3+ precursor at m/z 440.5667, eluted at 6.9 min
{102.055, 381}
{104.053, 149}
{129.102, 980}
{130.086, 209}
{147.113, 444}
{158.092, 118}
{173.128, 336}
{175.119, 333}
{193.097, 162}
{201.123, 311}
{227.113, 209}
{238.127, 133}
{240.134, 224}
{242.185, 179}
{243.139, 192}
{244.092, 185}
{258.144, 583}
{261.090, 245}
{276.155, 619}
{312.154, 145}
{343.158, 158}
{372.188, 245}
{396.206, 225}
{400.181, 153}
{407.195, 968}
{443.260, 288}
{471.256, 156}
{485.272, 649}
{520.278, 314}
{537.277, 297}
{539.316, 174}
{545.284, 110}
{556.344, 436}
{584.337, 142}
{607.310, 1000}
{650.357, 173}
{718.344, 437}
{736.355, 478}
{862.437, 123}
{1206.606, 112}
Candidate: IKQDVESLMEK
Posterior probability: 99%
Not ruled out: none in contention
Mods: none
Monoisotopic mass: 1318.6803 Da
Precursor mass error: -1.5 ppm
Matched intensity: 78%
Bonds covered: 9 of 10
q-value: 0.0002
Neutral mass: 1318.678 Da
Labelled peaks: 102.055 (imm E); 104.053 (imm M); 129.102 (y1-H2O); 130.086 (y1-NH3); 147.113 (y1); 173.128 (internal SL-CO); 201.123 (internal SL); 242.185 (b2); 243.139 (b4^2); 244.092 (internal QD); 258.144 (y2-H2O); 261.090 (internal ME); 276.155 (y2); 343.158 (internal QDV); 372.188 (internal KQD); 407.195 (y3); 471.256 (internal KQDV); 485.272 (b4); 520.278 (y4); 556.344 (a5); 584.337 (b5); 607.310 (y5); 718.344 (y6-H2O); 736.355 (y6); 1206.606 (y10)

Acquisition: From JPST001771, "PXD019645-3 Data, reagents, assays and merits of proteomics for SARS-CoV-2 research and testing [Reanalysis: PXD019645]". The sample: material: cells. The digesting enzyme was trypsin. Mass spectrometer: Orbitrap Fusion Lumos.